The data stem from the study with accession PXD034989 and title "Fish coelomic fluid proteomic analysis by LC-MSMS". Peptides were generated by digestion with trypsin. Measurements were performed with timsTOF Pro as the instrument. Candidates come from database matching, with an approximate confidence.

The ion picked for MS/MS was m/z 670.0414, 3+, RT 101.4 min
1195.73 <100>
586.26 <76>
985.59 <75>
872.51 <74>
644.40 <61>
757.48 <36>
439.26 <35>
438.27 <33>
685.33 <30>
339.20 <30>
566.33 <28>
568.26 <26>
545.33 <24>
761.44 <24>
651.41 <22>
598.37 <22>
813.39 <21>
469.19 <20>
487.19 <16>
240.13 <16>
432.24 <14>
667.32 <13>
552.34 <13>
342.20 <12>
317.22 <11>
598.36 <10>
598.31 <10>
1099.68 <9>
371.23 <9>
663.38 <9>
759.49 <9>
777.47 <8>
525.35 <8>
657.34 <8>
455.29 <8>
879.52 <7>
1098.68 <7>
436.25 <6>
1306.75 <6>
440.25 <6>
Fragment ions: 317.22 -> y3; 339.20 -> internal-QPL; 342.20 -> internal-LLD; 432.24 -> y4; 438.27 -> internal-VQPL; 439.26 -> internal-PLLD; 469.19 -> b5-H2O; 487.19 -> b5; 545.33 -> y5; 552.34 -> internal-PLLDL; 566.33 -> internal-PAAVVQ; 568.26 -> b6-H2O; 586.26 -> b6; 598.37 -> y11²⁺; 644.40 -> y6; 651.41 -> internal-PLLDLV; 657.34 -> a7; 667.32 -> b7-H2O; 685.33 -> b7; 757.48 -> y7; 813.39 -> b8; 872.51 -> y8; 985.59 -> y9; 1098.68 -> y10; 1099.68 -> y10 isotope; 1195.73 -> y11; 1306.75 -> y12-NH3
Interpretation: SC[Carbamidomethyl]PAAVVQPLLDLVIDGLK - very high, 99%
Mods: carbamidomethylation on C2
Molecular formula: C90H154N22O27S
Cleavages seen: 12 of 18
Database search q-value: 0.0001
Precursor neutral mass: 2007.102 Da
Order taken from the database: S1-A5, G17-K19